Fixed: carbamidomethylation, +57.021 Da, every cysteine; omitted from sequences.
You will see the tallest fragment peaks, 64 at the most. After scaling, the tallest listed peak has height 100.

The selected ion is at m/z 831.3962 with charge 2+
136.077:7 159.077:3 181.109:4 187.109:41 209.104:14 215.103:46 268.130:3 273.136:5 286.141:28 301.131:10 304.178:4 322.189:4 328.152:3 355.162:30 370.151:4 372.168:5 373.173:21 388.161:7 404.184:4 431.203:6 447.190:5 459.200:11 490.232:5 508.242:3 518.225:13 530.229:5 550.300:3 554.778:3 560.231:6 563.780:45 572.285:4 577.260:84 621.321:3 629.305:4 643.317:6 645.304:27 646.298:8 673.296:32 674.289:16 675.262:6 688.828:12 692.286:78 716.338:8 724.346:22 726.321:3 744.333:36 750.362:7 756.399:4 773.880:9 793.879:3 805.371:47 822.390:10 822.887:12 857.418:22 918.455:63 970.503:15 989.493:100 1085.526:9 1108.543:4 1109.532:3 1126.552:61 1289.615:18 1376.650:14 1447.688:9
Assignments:
577.260  y5
692.286  y6 +D
805.371  y7 +L
918.455  y8 +L
989.493  y9 +A
1126.552  y10 +H
563.780  y10²⁺
1289.615  y11 +Y
1376.650  y12 +S
688.828  y12²⁺
1447.688  y13 +A
724.346  y13²⁺
773.880  y14²⁺ +V
215.103  b2 +DV
286.141  b3 +A
373.173  b4 +S
673.296  b6 +YH
744.333  b7 +A
857.418  b8 +L
970.503  b9 +L
1085.526  b10 +D
621.321  b11²⁺ +R
750.362  b13²⁺ +EE
793.879  b14²⁺ +S
560.231  y5-NH3
675.262  y6-NH3
1108.543  y10-H2O
1109.532  y10-NH3
554.778  y10-H2O²⁺
268.130  b3-H2O
355.162  b4-H2O
518.225  b5-H2O
726.321  b7-H2O
187.109  a2
645.304  a6
716.338  a7
822.390  precursor-H2O²⁺
822.887  precursor-NH3²⁺
159.077  internal-AS
181.109  internal-HA-CO
209.104  internal-HA
273.136  internal-YH-CO
301.131  internal-YH
322.189  internal-HAL
370.151  internal-SYH-H2O
372.168  internal-YHA
388.161  internal-SYH
459.200  internal-ASYH
136.077  Y immonium
Possible sequences:
#1 DVASYHALLDREESG 99%
Precursor error: +5.2 ppm | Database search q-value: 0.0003 | Protein: Phakinin (BFSP2, Q13515) | Neutral mass: 1660.778 Da | Order not shown by the fragments: none

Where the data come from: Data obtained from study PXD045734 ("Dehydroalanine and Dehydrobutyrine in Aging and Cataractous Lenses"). The sample analysed here came from Homo sapiens. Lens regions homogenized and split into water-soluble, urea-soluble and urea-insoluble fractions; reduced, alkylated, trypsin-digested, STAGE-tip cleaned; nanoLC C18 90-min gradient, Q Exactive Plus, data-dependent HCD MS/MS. Proteins were cut into peptides with trypsin. Fragmentation by HCD.